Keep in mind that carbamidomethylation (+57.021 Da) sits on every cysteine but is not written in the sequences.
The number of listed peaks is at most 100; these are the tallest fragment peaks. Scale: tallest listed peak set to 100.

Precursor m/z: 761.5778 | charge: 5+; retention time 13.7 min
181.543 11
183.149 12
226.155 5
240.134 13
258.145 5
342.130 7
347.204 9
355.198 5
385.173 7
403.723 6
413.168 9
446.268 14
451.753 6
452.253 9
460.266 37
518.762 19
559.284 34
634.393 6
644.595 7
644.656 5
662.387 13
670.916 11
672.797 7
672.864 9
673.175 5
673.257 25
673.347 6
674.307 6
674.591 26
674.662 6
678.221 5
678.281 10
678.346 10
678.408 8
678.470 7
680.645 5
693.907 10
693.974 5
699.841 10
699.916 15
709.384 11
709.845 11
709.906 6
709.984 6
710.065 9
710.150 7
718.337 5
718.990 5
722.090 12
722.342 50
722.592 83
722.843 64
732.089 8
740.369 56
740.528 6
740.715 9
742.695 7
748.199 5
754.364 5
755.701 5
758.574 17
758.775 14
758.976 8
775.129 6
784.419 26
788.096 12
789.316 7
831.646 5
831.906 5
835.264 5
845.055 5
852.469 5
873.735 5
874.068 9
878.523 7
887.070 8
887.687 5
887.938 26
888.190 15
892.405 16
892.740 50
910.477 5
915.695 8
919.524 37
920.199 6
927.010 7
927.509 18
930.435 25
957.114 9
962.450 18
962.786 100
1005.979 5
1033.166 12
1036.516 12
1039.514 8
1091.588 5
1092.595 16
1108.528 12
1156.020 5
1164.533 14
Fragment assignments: y3 (347.204); y5 (559.284); y6 (674.307); y9 (1036.516); y9(2+) (518.762); y13(2+) (740.369); y24(3+) (892.405); y26(3+) (962.450); y32(5+) (710.150); b2 (258.145); b3 (355.198); b6 (709.384); b7(2+) (403.723); b8 (919.524); b8(2+) (460.266); b2-18 (240.134); b8-17(2+) (451.753); internal PDAT (385.173); internal EPKP (452.253); internal PKPEPL (662.387); y24(3+) isotope (892.740)
Assignment: KEPKPEPLPLGSQQEHEQSGQNTVEPHKDPDATR 90%
PTMs: none
Precursor mass error: +0.4 ppm
Share of listed intensity explained: 27%
Protein: Zinc finger protein 592 (ZNF592, Q92610)
Residues: 203-236
Neutral mass: 3802.853 Da

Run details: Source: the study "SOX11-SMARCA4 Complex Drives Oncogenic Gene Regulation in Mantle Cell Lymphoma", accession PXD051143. Sample organism: Homo sapiens. The sample: strain: JVM2; material: nuclear protein extract; genotype: BioID2-SOX11 fusion; treatment: doxycycline 0.1 ug/mL and biotin 50 uM; time: 24 h; extract: streptavidin pull-down of biotinylated proteins. Proteins were subjected to digestion with trypsin. Note that the data were acquired on Orbitrap Fusion Lumos with HCD fragmentation.